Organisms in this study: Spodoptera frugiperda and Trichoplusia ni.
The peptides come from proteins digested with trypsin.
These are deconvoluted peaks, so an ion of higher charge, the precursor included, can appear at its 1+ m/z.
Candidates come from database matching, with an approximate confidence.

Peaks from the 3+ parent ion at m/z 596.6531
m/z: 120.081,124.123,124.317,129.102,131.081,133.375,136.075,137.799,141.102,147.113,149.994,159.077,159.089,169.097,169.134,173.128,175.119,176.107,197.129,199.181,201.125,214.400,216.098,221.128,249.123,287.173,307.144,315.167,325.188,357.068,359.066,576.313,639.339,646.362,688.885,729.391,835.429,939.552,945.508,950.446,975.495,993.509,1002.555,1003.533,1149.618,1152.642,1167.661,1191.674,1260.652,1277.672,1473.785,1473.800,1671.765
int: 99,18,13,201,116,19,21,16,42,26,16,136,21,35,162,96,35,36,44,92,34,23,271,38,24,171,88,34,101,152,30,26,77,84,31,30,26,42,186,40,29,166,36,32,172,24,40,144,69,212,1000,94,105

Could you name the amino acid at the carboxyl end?
Lysine (K)

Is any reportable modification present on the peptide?
Yes, it has carbamidomethylation on C15.

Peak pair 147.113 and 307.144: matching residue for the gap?
Gap of 160.031 observed, consistent with residue mass 160.031 for cysteine (C) with carbamidomethylation.

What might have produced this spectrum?
SAGVPVQFTERPVLC[+57.0215]K
Estimated confidence: 99%

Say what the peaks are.
immonium F = 120.081, y1-H2O = 129.102, a2 = 131.081, y1 = 147.113, b2 = 159.077, int VP-CO = 169.134, int VP = 197.129, b3 = 216.098, int FT-CO = 221.128, int FT = 249.123, a4 = 287.173, y2 = 307.144, b4 = 315.167, int PVQ = 325.188, b7 = 639.339, y11++ = 688.885, y8 = 1002.555, y9 = 1149.618, y10-NH3 = 1260.652, y10 = 1277.672, y12 = 1473.785

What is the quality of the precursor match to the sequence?
Referenced to the computed m/z of 596.6539, the error is -1.4 ppm.

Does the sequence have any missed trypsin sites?
No missed cleavages.

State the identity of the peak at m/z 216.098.
The peak at m/z 216.098 comes from b3, that is, the first 3 residues (SAG), charge 1+.

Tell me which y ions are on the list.
y1, y2, y8, y9, y10, y11 and y12.